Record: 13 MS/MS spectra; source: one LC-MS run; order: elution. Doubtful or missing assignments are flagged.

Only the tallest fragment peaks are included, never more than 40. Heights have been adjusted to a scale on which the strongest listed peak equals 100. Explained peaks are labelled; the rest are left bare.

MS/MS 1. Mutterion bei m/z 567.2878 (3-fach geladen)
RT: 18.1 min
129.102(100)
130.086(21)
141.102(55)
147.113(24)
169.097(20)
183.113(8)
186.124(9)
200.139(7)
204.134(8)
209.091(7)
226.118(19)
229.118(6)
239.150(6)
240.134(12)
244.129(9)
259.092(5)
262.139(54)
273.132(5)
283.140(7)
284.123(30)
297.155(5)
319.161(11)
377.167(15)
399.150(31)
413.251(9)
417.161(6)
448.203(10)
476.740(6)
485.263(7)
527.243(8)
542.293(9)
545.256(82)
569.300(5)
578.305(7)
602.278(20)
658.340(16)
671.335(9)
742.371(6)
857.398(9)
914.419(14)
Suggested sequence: unassigned
Observed mass: 1698.842 Da

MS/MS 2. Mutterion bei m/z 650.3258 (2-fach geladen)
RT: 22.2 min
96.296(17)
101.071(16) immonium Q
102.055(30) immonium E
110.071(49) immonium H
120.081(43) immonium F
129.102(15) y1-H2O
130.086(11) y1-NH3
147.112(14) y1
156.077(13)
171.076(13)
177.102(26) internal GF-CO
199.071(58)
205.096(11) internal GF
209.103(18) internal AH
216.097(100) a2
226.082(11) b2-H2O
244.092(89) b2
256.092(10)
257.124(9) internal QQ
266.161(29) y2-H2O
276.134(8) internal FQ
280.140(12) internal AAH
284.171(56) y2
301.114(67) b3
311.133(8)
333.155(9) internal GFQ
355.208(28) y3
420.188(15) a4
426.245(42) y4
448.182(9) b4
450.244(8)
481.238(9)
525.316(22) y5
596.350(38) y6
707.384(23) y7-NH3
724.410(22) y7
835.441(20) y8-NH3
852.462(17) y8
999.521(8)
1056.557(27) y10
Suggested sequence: [Carbamidomethyl]-GEGFQQAVAAHK
Conf.: fair
Observed mass: 1298.637 Da

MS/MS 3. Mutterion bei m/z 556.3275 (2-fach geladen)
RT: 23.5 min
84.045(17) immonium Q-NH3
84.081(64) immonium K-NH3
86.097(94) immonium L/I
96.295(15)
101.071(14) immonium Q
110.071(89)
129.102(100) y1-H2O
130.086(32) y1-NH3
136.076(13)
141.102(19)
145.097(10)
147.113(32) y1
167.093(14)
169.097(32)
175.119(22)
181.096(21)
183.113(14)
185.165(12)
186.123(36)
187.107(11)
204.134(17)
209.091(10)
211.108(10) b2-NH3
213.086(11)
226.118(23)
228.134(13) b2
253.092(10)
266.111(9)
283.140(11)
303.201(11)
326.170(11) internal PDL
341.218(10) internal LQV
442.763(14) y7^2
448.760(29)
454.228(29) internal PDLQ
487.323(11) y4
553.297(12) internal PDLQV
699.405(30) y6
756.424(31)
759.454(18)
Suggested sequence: LNK[Carbamidomethyl]PDLQVK
Conf.: tentative
Alternatives: LNKPD[Carbamidomethyl]LQVK, speculative; LNKPDLQVK[Carbamidomethyl], speculative
The doubt is over which residue is modified.
Observed mass: 1110.640 Da

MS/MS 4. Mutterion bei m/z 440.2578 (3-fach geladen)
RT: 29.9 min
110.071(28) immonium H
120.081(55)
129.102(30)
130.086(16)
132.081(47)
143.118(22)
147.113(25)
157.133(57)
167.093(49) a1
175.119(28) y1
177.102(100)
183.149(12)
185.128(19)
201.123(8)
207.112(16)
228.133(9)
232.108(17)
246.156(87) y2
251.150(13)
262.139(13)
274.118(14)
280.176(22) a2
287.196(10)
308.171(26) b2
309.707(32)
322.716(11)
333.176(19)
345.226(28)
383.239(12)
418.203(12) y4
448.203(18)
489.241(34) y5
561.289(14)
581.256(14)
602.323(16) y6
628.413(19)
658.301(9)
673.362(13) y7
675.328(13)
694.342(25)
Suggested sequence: H[Carbamidomethyl]LKPIALAGDAR
Conf.: tentative
Alternatives: HLK[Carbamidomethyl]PIALAGDAR, speculative; [Carbamidomethyl]-HLKPIALAGDAR, speculative
The doubt is over which residue is modified.
Observed mass: 1317.752 Da

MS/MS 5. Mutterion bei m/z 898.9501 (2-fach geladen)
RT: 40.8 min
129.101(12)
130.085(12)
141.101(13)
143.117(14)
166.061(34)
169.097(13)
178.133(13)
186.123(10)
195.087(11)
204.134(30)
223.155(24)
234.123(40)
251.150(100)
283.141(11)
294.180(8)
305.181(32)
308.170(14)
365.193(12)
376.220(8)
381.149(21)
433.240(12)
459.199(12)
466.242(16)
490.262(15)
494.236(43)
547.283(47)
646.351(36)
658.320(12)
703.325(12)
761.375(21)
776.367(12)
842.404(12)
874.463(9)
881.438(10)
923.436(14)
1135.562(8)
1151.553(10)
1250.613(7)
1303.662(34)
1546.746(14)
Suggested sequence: unknown
Observed mass: 1795.886 Da

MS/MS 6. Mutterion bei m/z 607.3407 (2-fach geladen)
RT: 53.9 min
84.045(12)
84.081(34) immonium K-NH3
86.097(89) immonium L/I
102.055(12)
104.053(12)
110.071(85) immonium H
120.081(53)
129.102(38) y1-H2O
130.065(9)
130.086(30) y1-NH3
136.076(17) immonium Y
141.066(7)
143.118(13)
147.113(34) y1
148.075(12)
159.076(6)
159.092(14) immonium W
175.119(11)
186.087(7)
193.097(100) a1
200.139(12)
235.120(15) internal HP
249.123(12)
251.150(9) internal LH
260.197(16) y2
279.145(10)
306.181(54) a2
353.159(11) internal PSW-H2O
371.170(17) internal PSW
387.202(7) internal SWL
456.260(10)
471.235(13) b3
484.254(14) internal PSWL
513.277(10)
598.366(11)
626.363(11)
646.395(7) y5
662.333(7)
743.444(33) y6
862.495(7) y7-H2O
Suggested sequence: [Carbamidomethyl]-YLHPSWLLK
Conf.: tentative
Observed mass: 1212.667 Da

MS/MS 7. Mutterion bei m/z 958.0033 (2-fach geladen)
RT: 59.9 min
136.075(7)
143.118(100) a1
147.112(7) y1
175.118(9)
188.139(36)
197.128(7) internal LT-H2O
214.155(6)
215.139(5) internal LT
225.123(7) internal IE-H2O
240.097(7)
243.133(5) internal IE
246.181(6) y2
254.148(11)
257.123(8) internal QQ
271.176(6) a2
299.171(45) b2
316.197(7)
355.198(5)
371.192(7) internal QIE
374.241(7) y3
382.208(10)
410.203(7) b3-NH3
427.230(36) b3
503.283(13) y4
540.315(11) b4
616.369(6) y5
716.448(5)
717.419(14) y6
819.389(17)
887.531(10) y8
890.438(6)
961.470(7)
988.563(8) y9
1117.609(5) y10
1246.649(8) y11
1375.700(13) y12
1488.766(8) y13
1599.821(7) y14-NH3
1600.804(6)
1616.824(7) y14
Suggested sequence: [Carbamidomethyl]-LQQIEEETGLTIEQVK
Conf.: fair
Observed mass: 1913.992 Da

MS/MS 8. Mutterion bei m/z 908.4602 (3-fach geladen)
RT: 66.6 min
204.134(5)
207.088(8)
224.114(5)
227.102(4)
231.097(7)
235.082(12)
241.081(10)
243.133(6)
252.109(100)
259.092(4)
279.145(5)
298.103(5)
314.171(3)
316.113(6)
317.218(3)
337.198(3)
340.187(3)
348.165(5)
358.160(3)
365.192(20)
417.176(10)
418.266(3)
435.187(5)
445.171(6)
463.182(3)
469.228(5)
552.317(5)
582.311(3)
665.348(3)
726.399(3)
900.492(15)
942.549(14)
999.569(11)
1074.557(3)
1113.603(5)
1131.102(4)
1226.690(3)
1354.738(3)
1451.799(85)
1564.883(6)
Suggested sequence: unidentified
Observed mass: 2722.359 Da

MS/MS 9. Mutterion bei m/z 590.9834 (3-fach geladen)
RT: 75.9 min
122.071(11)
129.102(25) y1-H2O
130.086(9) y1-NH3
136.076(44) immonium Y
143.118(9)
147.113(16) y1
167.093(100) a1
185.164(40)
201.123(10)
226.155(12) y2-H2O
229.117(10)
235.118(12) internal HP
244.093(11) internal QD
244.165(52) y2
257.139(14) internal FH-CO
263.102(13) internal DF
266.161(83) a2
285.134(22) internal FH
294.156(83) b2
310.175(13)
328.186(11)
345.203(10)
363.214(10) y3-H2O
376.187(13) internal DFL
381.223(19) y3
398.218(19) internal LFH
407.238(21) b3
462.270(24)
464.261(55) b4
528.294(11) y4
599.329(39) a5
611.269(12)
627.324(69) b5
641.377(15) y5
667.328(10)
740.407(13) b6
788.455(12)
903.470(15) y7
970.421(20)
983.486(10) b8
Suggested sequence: [Carbamidomethyl]-HVLGYLQDFLFHPK
Conf.: tentative
Alternatives: H[Carbamidomethyl]VLGYLQDFLFHPK, speculative
The doubt is over which residue is modified.
Observed mass: 1769.928 Da

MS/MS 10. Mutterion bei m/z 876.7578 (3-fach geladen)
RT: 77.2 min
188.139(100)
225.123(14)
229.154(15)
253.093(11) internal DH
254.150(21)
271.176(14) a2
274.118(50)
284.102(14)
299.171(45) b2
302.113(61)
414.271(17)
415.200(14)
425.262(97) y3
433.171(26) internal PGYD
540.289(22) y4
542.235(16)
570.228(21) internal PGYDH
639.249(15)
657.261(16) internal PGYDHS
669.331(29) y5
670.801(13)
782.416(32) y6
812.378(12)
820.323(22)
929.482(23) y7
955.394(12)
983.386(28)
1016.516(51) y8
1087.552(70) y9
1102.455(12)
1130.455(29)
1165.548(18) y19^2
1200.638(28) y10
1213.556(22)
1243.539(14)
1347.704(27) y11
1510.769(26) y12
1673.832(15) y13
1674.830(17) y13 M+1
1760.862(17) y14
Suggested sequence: [Carbamidomethyl]-IQPGYDHSYYFIASFIEDHLR
Conf.: fair
Observed mass: 2627.252 Da

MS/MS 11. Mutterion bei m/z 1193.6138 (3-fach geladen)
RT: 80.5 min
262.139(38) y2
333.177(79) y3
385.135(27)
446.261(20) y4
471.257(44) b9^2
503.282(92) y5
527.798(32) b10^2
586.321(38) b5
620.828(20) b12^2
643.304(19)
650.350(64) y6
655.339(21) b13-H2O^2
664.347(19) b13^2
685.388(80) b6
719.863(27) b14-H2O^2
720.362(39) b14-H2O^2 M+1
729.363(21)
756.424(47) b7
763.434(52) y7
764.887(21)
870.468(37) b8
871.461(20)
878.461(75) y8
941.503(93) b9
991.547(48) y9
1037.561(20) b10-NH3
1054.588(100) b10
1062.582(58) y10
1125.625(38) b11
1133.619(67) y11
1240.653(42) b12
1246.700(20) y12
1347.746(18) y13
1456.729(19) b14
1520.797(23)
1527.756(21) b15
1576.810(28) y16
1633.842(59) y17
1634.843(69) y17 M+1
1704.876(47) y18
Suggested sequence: [Carbamidomethyl]-KGTEIVANAIADSEAFSIAGGGDTLAAIDLFGIADK
Conf.: speculative
Alternatives: K[Carbamidomethyl]GTEIVANAIADSEAFSIAGGGDTLAAIDLFGIADK, speculative; KGTE[Carbamidomethyl]IVANAIADSEAFSIAGGGDTLAAIDLFGIADK, speculative
The doubt is over which residue is modified.
Observed mass: 3577.820 Da

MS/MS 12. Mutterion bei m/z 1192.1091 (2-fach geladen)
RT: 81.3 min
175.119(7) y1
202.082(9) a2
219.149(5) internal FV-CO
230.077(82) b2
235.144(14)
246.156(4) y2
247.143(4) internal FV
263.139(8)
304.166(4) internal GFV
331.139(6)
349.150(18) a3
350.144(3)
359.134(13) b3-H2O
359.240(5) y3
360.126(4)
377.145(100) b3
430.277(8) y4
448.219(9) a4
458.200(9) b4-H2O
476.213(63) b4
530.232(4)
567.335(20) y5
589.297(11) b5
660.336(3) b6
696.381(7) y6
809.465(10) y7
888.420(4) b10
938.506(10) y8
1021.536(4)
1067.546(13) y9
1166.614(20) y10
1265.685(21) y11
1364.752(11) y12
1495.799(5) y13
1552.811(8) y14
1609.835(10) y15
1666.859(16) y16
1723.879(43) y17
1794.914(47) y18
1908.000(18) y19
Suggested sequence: [Carbamidomethyl]-DGFVIAGGGGMVVVEELEHALAR
Conf.: fair
Observed mass: 2382.204 Da

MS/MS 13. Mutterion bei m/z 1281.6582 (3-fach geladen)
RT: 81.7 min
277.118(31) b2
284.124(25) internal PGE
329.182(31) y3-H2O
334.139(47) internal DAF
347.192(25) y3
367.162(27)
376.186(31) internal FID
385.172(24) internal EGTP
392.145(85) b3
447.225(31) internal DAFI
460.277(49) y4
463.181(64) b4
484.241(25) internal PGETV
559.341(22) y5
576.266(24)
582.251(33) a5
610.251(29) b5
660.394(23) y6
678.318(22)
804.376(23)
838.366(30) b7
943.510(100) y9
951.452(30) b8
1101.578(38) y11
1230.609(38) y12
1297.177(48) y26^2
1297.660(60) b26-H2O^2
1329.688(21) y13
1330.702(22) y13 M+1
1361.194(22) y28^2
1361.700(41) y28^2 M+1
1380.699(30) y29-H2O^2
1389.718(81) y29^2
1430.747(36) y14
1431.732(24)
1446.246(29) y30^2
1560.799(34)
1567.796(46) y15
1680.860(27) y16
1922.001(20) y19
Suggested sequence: FEDAFIDLLGGAGTSESPLGAILHTVEGTPGETVIEAK as its M+1 isotope
Conf.: firm
Monoisotopic mass: 3840.9309 Da; Observed mass: 3841.953 Da (M+1 peak); Residues whose order the peaks leave open: F1-E2, I6-D7, G11-A12, G13-L19, G20-I22, G28-T29, P30-E32, E36-K38

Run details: The sample derives from Escherichia coli. Digestion protease: trypsin. Instrument and fragmentation method: Q Exactive, HCD.